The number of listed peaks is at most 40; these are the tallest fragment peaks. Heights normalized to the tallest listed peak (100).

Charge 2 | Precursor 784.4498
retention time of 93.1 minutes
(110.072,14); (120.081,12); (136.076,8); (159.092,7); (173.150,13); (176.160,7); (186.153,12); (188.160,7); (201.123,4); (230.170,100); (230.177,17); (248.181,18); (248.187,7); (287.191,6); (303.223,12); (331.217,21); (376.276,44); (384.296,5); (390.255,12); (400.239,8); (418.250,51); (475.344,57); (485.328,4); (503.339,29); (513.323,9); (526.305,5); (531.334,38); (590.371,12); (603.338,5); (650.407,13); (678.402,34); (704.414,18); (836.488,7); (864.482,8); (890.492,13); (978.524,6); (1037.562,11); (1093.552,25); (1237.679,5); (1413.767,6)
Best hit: (tmt)-TSIFWNDVK(tmt)
Confidence: 0.99
PTMs: a TMT 6/10/11-plex tag on the N-terminus and a TMT 6/10/11-plex tag on K9; Molecular formula: C68[13C]8H116N14[15N]2O19; Theoretical neutral mass: 1566.8812 Da; Mass error: +2.5 ppm; From protein: Eukaryotic translation initiation factor 3 subunit B (EIF3B, P55884); Residues: 316-324; Taxon: Homo sapiens; Neutral mass: 1566.885 Da; Order not fixed by the main ion series: none
Annotated peaks: 120.081 Imm-F | 159.092 Imm-W | 201.123 int. SI | 230.170 intact tag | 303.223 a1 | 331.217 b1 | 376.276 y1 | 390.255 a2 | 400.239 b2-H2O | 418.250 b2 | 475.344 y2 | 503.339 a3 | 513.323 b3-H2O | 531.334 b3 | 590.371 y3 | 650.407 a4 | 678.402 b4 | 704.414 y4 | 836.488 a5 | 864.482 b5 | 890.492 y5 | 978.524 b6 | 1037.562 y6 | 1093.552 b7 | 1237.679 y8

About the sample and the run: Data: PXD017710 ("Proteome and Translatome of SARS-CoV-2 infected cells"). The sample was prepared from Homo sapiens. Conditions of this sample: run type: fraction series; material: cells; fraction: 6. Peptides were generated by digestion with trypsin. The instrument in this experiment was Q Exactive HF; ions were fragmented by HCD.